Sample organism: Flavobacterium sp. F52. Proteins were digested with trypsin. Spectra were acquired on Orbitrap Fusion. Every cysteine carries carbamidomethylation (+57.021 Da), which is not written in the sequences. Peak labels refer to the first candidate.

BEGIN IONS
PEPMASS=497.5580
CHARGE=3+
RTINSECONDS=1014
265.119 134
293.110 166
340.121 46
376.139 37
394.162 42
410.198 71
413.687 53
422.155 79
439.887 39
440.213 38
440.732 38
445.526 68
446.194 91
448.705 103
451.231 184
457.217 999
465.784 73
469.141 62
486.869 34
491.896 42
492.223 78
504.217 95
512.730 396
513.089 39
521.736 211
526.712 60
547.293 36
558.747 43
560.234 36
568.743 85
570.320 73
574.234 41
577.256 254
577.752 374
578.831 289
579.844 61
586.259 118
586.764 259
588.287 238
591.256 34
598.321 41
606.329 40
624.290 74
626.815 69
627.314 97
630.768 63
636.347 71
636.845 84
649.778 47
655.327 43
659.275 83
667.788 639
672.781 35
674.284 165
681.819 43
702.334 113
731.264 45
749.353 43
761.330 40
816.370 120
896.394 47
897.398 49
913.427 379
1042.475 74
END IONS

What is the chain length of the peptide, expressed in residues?
It has 12 residues.

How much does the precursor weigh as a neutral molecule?
1489.652 Da; that is (m/z − 1.00728) times 3.

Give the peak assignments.
y_3 +FER: 451.231
y_4 +H: 588.287
y_5 +N: 702.334
y_6 +N: 816.370
y_7 +P: 913.427
y_7^2+: 457.217
y_8 +E: 1042.475
y_8^2+: 521.736
y_9^2+ +E: 586.259
y_10^2+ +Y: 667.788
y_7-NH3: 896.394
y_7-NH3^2+: 448.705
y_8-H2O^2+: 512.730
y_9-H2O^2+: 577.256
y_9-NH3^2+: 577.752
y_10-NH3^2+: 659.275
b_5-H2O: 560.234
b_11-H2O^2+: 649.778
internal YE-CO: 265.119
internal YE: 293.110
internal YEE: 422.155
y_7-NH3 13C: 897.398

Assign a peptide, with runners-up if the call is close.
GVYEEPNNHFER [99%]

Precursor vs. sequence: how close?
The calculated value is m/z 497.5601, and the resulting error is -4.3 ppm.

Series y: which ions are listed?
y3, y4, y5, y6, y7, y8, y9 and y10.

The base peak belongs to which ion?
You are looking at y_7^2+ at m/z 457.217, which corresponds to the last 7 residues (PNNHFER), charge 2+.